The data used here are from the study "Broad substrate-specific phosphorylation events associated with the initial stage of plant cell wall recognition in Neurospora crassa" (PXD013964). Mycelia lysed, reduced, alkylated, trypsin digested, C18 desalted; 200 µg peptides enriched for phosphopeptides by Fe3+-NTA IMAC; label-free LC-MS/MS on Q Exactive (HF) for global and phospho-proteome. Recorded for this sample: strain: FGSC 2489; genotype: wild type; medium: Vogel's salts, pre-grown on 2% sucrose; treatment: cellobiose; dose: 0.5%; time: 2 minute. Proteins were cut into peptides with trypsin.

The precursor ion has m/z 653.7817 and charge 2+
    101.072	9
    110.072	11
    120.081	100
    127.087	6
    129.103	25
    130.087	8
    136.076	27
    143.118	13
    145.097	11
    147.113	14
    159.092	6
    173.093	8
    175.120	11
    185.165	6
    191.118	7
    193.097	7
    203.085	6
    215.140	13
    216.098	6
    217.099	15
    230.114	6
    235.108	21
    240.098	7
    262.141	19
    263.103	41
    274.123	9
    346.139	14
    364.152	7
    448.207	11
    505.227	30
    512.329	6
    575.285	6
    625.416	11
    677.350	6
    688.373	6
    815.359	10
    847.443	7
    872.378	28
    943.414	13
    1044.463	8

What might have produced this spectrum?
FDTAGYFGGEDK (almost certain, 99%)

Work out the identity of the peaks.
120.081 [Imm-F], 129.103 [y1-H2O], 130.087 [y1-NH3], 136.076 [Imm-Y], 145.097 [internal TA-CO], 147.113 [y1], 173.093 [internal TA], 230.114 [internal TAG], 235.108 [a2], 262.141 [y2], 263.103 [b2], 346.139 [b3-H2O], 364.152 [b3], 448.207 [y4], 505.227 [y5], 815.359 [y7], 872.378 [y8], 943.414 [y9], 1044.463 [y10]

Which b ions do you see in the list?
b2 and b3.